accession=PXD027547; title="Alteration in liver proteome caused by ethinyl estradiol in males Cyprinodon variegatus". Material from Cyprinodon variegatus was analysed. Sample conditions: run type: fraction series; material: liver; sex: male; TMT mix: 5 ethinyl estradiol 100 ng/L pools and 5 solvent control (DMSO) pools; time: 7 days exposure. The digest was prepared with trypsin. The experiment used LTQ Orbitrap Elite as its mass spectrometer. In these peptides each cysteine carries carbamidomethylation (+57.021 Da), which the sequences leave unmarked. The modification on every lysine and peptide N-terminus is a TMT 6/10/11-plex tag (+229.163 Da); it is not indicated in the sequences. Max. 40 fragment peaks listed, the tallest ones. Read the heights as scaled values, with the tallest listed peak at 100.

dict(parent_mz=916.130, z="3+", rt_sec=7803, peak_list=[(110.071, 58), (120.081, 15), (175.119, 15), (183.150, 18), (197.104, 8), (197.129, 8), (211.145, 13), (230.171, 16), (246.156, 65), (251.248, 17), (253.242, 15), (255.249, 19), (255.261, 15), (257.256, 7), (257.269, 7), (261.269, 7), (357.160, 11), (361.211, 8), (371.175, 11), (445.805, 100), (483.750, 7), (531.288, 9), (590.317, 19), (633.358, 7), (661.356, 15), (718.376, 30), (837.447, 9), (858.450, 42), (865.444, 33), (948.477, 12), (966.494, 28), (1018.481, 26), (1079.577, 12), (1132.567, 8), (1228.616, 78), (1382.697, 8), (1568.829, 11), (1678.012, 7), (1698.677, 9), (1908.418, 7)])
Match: MTQAGFTIAGSSHPICPVMLGDAR 99%
Calculated mass: 2745.3604 Da
Share of listed intensity explained: 69%
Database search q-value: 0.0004
Source protein: 2-amino-3-ketobutyrate coenzyme A ligase, mitochondrial (A0A3Q2C8Y7)
Protein positions: 342-365
Taxon: Cyprinodon variegatus
Residues the ladder does not order: T2-Q3, A9-H13, P14-I15, P17-M19, L20-D22
Labelled peaks:
| m/z | ion |
|---|---|
| 175.119 | y1 |
| 246.156 | y2 |
| 531.288 | y5 |
| 858.450 | y8 |
| 1018.481 | y9 |
| 1228.616 | y11 |
| 361.211 | b1 |
| 590.317 | b3 |
| 661.356 | b4 |
| 718.376 | b5 |
| 865.444 | b6 |
| 966.494 | b7 |
| 1079.577 | b8 |
| 948.477 | b7-H2O |
| 633.358 | a4 |
| 837.447 | a6 |
| 183.150 | int(PI-CO) |
| 197.129 | int(PV) |
| 211.145 | int(PI) |
| 357.160 | int(CPV) |
| 371.175 | int(PIC) |
| 110.071 | imm(H) |
| 120.081 | imm(F) |
| 230.171 | intact tag |